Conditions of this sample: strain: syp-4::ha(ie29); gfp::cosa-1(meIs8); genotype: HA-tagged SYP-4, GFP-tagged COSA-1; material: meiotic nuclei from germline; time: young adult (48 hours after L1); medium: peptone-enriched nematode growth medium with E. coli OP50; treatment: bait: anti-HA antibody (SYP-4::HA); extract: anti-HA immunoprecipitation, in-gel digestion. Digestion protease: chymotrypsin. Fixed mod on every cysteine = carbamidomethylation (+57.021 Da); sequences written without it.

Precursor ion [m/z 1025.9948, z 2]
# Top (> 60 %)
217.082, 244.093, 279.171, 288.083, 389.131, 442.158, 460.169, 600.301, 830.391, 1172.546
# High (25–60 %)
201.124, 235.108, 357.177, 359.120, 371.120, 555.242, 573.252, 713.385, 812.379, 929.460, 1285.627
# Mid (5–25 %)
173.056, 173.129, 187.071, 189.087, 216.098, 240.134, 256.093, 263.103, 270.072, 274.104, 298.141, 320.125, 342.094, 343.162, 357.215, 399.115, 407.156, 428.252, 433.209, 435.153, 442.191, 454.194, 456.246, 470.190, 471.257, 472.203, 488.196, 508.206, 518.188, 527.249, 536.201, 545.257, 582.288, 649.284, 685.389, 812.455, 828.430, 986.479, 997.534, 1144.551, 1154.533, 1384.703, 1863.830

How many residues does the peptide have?
Its length is 19 residues.

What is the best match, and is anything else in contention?
DQDTIKEVGGEIVTDGDFL
Confidence: secure, 99%

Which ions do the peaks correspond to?
mz,ion
279.171,y2
244.093,b2
359.120,b3
460.169,b4
573.252,b5
830.391,b7
929.460,b8
986.479,b9
1172.546,b11
1285.627,b12
1384.703,b13
433.209,y4-H2O
649.284,y6-H2O
342.094,b3-NH3
442.158,b4-H2O
555.242,b5-H2O
812.379,b7-H2O
1154.533,b11-H2O
216.098,a2
545.257,a5
1144.551,a11
173.056,int DG
173.129,int VT-CO
187.071,int GE
189.087,int DT-CO
201.124,int VT
217.082,int DT
235.108,int DF-CO
256.093,int TDG-H2O
263.103,int DF
274.104,int TDG
288.083,int DGD
320.125,int GDF
343.162,int EVGG
357.177,int GGEI
357.215,int KEV
389.131,int TDGD
435.153,int DGDF